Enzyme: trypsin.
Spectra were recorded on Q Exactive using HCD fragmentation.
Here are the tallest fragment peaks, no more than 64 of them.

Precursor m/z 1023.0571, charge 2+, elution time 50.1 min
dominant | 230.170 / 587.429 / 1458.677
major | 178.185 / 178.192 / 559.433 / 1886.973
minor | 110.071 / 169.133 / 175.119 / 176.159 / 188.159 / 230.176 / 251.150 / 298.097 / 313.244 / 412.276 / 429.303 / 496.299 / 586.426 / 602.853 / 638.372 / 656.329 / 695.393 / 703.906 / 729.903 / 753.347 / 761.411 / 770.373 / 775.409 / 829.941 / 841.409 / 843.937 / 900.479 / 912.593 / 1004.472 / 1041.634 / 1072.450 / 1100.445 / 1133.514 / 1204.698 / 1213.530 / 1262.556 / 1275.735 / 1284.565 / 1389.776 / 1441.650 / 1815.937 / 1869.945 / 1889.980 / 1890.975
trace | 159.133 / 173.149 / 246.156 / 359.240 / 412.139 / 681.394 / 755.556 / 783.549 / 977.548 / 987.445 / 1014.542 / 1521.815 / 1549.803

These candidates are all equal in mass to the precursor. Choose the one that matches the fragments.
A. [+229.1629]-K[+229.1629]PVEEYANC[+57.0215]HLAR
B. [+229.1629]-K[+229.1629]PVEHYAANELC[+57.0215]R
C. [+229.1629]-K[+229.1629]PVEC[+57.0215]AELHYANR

A, that is, [+229.1629]-K[+229.1629]PVEEYANC[+57.0215]HLAR.

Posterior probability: 0.99
Explained peaks: 175.119 = y1+ | 246.156 = y2+ | 359.240 = y3+ | 496.299 = y4+ | 656.329 = y5+ | 770.373 = y6+ | 841.409 = y7+ | 1004.472 = y8+ | 1133.514 = y9+ | 1262.556 = y10+ | 1458.677 = y12+ | 587.429 = b1+ | 783.549 = b3+ | 912.593 = b4+ | 1041.634 = b5+ | 1204.698 = b6+ | 602.853 = b6++ | 1275.735 = b7+ | 638.372 = b7++ | 1389.776 = b8+ | 695.393 = b8++ | 1549.803 = b9+ | 775.409 = b9++ | 843.937 = b10++ | 900.479 = b11++ | 753.347 = y6-NH3+ | 987.445 = y8-NH3+ | 1441.650 = y12-NH3+ | 559.433 = a1+ | 755.556 = a3+ | 1521.815 = a9+ | 1014.542 = parent-NH3++ | 251.150 = int. HL | 298.097 = int. C[+57.0215]H | 412.139 = int. NC[+57.0215]H | 110.071 = immonium H | 230.170 = cleaved tag